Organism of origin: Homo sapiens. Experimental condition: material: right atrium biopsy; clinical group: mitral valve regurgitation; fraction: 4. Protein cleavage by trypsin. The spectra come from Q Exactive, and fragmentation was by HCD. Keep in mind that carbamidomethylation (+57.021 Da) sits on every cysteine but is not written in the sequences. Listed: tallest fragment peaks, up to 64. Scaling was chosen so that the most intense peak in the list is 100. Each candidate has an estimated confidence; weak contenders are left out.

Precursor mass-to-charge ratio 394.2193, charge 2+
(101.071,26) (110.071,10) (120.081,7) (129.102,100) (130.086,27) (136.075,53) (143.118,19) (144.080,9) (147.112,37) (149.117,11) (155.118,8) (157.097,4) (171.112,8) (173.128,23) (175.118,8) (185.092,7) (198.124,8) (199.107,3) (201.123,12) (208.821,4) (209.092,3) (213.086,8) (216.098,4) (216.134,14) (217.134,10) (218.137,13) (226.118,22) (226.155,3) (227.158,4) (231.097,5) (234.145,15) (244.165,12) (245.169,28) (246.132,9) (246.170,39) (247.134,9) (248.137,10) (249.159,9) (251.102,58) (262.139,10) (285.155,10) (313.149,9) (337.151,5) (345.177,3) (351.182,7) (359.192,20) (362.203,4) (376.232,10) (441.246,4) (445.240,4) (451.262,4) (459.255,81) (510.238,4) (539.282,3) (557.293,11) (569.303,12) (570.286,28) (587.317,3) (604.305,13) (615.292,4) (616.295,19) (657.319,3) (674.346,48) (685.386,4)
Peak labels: 147.112 is y1 +K | 234.145 is y2 +S | 362.203 is y3 +Q | 459.255 is y4 +P | 587.317 is y5 +Q | 674.346 is y6 +S | 201.123 is b2 +LS | 129.102 is y1-18 | 130.086 is y1-17 | 216.134 is y2-18 | 345.177 is y3-17 | 441.246 is y4-18 | 569.303 is y5-18 | 570.286 is y5-17 | 285.155 is y5-18^2 | 657.319 is y6-17 | 173.128 is a2 | 313.149 is internal SQP | 101.071 is immonium Q
Proposed peptides:
- LSQPQSK, probability 99%
PTMs: none; Molecular formula: C33H58N10O12; Theoretical neutral mass: 786.4236 Da; Precursor mass error: +0.6 ppm; Cleavages seen: 6 of 6; Taxon: Homo sapiens; Neutral mass: 786.424 Da